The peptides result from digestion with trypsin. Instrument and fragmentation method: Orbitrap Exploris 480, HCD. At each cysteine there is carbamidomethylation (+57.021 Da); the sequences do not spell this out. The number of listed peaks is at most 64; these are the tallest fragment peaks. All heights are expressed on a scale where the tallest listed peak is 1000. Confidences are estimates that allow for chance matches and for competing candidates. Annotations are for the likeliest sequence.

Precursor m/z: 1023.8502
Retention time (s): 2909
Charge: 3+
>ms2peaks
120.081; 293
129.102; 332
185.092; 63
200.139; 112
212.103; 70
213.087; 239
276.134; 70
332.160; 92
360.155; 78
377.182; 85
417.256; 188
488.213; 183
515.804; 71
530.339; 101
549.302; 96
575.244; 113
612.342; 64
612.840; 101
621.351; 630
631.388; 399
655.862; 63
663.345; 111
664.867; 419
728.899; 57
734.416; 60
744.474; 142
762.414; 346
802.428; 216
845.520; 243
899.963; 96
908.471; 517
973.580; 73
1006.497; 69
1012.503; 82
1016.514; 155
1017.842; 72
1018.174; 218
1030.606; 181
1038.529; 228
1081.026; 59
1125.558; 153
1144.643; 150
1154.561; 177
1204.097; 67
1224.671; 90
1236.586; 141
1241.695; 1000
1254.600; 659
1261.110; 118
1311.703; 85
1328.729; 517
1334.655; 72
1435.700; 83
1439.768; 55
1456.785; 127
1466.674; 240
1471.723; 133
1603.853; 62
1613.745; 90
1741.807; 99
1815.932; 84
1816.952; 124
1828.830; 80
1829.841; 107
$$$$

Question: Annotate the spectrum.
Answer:
417.256	y3 +NRK
530.339	y4 +I
631.388	y5 +T
744.474	y6 +I
845.520	y7 +T
973.580	y8 +Q
1030.606	y9 +G
515.804	y9++
1144.643	y10 +N
1241.695	y11 +P
621.351	y11++
1328.729	y12 +S
664.867	y12++
1456.785	y13 +Q
728.899	y13++
1603.853	y14 +F
802.428	y14++
1815.932	y16 +PD
908.471	y16++
1016.514	y18++ +SE
1081.026	y19++ +E
1154.561	y20++ +F
1204.097	y21++ +V
1261.110	y22++ +N
1334.655	y23++ +F
1435.700	y25++ +TT
200.139	b2 +KA
549.302	b5 +TTF
663.345	b6 +N
762.414	b7 +V
1038.529	b9 +FE
1125.558	b10 +S
1254.600	b11 +E
1466.674	b13 +PD
1613.745	b14 +F
1741.807	b15 +Q
1828.830	b16 +S
129.102	y1-H2O
1224.671	y11-NH3
612.342	y11-H2O++
612.840	y11-NH3++
1311.703	y12-NH3
655.862	y12-H2O++
1439.768	y13-NH3
899.963	y16-NH3++
1236.586	b11-H2O
734.416	a7
1017.842	precursor-H2O+++
1018.174	precursor-NH3+++
185.092	internal SP
212.103	internal PN
213.087	internal PD
276.134	internal FQ
360.155	internal PDF
488.213	internal PDFQ
575.244	internal PDFQS
120.081	imm(F)
1829.841	b16 13C

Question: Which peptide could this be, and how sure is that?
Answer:
* KATTFNVFESEPDFQSPNGQTITINRK - almost certain

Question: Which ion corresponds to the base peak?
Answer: The ion observed at m/z 1241.695 is y11. It represents the last 11 residues (PNGQTITINRK), charge 1+.

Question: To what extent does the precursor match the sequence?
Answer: Referenced to the computed m/z of 1023.8474, the error is +2.7 ppm.